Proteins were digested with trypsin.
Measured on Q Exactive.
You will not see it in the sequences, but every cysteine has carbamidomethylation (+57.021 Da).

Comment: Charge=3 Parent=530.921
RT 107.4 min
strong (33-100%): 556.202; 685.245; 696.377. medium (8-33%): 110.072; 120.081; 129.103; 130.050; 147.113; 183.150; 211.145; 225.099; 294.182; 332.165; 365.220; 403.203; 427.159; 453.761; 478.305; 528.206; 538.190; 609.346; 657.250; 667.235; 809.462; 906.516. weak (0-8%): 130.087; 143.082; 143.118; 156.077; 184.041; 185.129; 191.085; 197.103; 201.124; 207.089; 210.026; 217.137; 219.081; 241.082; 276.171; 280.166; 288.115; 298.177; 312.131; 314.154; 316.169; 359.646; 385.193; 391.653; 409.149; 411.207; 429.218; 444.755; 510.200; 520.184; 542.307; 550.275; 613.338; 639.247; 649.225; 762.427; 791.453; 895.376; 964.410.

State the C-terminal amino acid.
K (lysine).

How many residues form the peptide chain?
A total of 14 residues.

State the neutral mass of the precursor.
Taking the proton mass 1.00728 off the m/z and then multiplying by 3 gives 1589.741 Da.

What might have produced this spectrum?
HSSDEEPLSMLAFK
Match confidence: 0.99

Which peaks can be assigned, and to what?
  147.113 y1+ +K
  294.182 y2+ +F
  365.220 y3+ +A
  478.305 y4+ +L
  609.346 y5+ +M
  696.377 y6+ +S
  809.462 y7+ +L
  906.516 y8+ +P
  453.761 y8++
  225.099 b2+ +HS
  312.131 b3+ +S
  427.159 b4+ +D
  556.202 b5+ +E
  685.245 b6+ +E
  391.653 b7++ +P
  895.376 b8+ +L
  129.103 y1-H2O+
  130.087 y1-NH3+
  276.171 y2-H2O+
  791.453 y7-H2O+
  444.755 y8-H2O++
  207.089 b2-H2O+
  409.149 b4-H2O+
  538.190 b5-H2O+
  667.235 b6-H2O+
  964.410 b9-H2O+
  197.103 a2+
  528.206 a5+
  657.250 a6+
  183.150 internal PL-CO
  185.129 internal LA
  191.085 internal SM-CO
  201.124 internal LS
  211.145 internal PL
  219.081 internal SM
  280.166 internal PLS-H2O
  298.177 internal PLS
  314.154 internal LSM-H2O
  316.169 internal MLA
  332.165 internal LSM
  403.203 internal SMLA
  429.218 internal PLSM
  542.307 internal PLSML
  613.338 internal PLSMLA
  110.072 imm. H
  120.081 imm. F

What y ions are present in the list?
y1, y2, y3, y4, y5, y6, y7 and y8.

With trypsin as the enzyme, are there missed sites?
No, none.